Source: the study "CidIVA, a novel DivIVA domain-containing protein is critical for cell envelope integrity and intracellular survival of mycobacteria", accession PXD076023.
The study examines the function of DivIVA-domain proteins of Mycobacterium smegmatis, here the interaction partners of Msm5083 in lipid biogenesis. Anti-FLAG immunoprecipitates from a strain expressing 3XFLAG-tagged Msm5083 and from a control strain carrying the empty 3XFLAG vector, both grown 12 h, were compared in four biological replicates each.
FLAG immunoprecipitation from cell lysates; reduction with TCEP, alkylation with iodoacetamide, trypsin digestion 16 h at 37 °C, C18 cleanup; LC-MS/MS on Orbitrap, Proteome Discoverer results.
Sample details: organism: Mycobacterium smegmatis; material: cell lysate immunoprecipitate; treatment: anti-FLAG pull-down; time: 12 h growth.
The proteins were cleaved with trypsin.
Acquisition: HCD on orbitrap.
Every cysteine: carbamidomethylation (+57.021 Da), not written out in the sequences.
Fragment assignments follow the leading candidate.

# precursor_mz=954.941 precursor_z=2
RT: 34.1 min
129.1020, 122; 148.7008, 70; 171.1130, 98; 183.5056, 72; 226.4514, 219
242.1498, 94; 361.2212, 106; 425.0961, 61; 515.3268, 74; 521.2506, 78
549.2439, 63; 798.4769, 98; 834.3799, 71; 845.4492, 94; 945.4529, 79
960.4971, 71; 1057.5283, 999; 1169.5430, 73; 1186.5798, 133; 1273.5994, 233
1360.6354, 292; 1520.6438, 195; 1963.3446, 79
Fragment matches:
m/z 515.33: y5
m/z 845.45: y9
m/z 1057.53: y11
m/z 1186.58: y12
m/z 1273.60: y13
m/z 1360.64: y14
m/z 1520.64: y15
m/z 834.38: y16(2+)
m/z 171.11: b2
m/z 242.15: b3
m/z 549.24: b5
m/z 1169.54: y12-NH3
m/z 521.25: a5
Peptide call: LGAFCSSEPDAGSDVGAIR - firm
Molecular formula: C79H125N23O30S
Calculated monoisotopic mass: 1907.8683 Da
Intensity explained: 72%
Backbone bonds with an ion: 9 of 18
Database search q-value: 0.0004
Observed mass: 1907.867 Da